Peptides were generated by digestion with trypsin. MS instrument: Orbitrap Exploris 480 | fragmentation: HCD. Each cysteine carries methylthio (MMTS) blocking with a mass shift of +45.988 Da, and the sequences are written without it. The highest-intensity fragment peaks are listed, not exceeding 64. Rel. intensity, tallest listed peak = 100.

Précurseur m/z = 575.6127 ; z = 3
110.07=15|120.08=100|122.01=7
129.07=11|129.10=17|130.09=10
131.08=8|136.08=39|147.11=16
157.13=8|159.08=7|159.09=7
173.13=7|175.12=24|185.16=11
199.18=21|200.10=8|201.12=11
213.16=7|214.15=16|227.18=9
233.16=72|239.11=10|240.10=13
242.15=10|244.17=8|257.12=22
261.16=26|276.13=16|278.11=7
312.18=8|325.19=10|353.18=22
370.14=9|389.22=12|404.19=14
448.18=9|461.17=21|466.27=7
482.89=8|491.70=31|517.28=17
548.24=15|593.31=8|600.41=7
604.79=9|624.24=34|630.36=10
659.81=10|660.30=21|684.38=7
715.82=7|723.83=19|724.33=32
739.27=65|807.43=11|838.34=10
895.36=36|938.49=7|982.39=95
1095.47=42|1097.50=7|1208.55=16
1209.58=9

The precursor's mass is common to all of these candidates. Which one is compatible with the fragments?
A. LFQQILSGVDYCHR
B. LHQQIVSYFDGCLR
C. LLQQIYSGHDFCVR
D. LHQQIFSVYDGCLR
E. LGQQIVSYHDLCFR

Answer: A
Matches among the b and y ions: 19 for A, 1 for B, 2 for C, 1 for D and 1 for E.

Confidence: near certain, 99%
Assigned peaks: immonium H at 110.07; immonium F at 120.08; immonium Y at 136.08; int LS-CO at 173.13; y1 at 175.12; int IL-CO at 199.18; int LS at 201.12; int QI-CO at 214.15; int IL at 227.18; a2 at 233.16; int QI at 242.15; int QQ at 257.12; b2 at 261.16; int FQ at 276.13; y2 at 312.18; y5++ at 370.14; b3 at 389.22; int FQQ at 404.19; y7++ at 448.18; y3 at 461.17; y8++ at 491.70; b4 at 517.28; y9++ at 548.24; y10++ at 604.79; y4 at 624.24; b5 at 630.36; y11-H2O++ at 659.81; y11-NH3++ at 660.30; y12-H2O++ at 723.83; y12-NH3++ at 724.33; y5 at 739.27; y6 at 838.34; y7 at 895.36; y8 at 982.39; y9 at 1095.47; y10 at 1208.55